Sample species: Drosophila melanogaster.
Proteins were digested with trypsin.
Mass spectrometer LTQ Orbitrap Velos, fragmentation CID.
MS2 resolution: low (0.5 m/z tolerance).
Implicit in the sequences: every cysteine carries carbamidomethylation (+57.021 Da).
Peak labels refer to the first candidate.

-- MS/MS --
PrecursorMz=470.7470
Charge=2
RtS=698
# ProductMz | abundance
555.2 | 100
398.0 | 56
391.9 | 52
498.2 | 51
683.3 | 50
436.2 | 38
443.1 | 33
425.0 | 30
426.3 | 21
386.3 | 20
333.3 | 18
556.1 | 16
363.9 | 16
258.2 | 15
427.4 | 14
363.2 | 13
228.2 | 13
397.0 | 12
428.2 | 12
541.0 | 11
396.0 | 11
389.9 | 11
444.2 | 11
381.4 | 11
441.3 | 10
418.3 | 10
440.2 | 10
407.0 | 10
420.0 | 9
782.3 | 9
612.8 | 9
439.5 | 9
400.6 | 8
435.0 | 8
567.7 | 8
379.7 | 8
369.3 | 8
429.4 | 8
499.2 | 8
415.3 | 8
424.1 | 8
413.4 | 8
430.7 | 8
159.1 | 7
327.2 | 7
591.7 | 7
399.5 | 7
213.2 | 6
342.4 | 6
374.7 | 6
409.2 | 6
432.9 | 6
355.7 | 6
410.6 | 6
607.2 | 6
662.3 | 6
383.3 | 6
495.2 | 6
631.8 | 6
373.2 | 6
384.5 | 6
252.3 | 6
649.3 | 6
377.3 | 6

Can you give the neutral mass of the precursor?
A neutral mass of 939.479 Da follows from (m/z − 1.00728) × 2.

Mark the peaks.
* 498.2 = y4
* 555.2 = y5 +G
* 683.3 = y7 +AG
* 258.2 = b2 +EQ
* 443.1 = b5 +AGG
* 398.0 = b8(2+) +HLT
* 425.0 = b5-H2O
* 444.2 = b5 M+1
* 499.2 = y4 M+1
* 556.1 = y5 M+1

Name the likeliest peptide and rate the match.
EQAGGHLTK, fairly confident, 90%

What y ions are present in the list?
y4, y5 and y7.

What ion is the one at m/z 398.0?
m/z: 398.0 | Ion: b8(2+) | Description: the first 8 residues (EQAGGHLT), charge 2+

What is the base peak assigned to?
Peak m/z 555.2 -> y5: the last 5 residues (GHLTK), charge 1+.

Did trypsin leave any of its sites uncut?
None present.